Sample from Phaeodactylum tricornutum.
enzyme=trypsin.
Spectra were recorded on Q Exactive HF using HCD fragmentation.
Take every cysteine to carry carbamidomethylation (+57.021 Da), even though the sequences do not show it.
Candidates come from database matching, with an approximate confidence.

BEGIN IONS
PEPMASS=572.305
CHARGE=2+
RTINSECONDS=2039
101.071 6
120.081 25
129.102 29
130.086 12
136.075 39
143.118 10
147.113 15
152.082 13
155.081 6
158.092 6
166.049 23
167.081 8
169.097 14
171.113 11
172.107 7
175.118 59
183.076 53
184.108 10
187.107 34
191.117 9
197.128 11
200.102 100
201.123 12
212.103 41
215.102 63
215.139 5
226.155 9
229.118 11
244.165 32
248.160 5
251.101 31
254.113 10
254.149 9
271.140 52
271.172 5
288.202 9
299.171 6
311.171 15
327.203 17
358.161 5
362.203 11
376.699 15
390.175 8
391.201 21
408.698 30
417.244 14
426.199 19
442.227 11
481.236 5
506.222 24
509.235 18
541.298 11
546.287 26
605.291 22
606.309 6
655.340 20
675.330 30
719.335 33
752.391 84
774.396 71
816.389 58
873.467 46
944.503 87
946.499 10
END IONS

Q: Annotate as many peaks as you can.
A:
m/z 101.071: imm(Q)
m/z 158.092: y1-NH3+
m/z 172.107: a2+
m/z 175.118: y1+
m/z 183.076: b2-NH3+
m/z 200.102: b2+
m/z 254.113: b3-NH3+
m/z 271.140: b3+
m/z 299.171: internal QAV
m/z 358.161: internal VEE
m/z 417.244: y3+
m/z 546.287: y4+
m/z 675.330: y5+
m/z 774.396: y6+
m/z 873.467: y7+
m/z 944.503: y8+

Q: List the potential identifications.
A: AQAVVEELER
Est. probability: 99%

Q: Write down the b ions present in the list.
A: b2 and b3.

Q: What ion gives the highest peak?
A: Ion: b2+. m/z: 200.102. Corresponds to the first 2 residues (AQ), charge 1+.

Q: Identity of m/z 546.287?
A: Peak m/z 546.287 -> y4+: the last 4 residues (ELER), charge 1+.

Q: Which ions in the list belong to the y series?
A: y1, y3, y4, y5, y6, y7 and y8.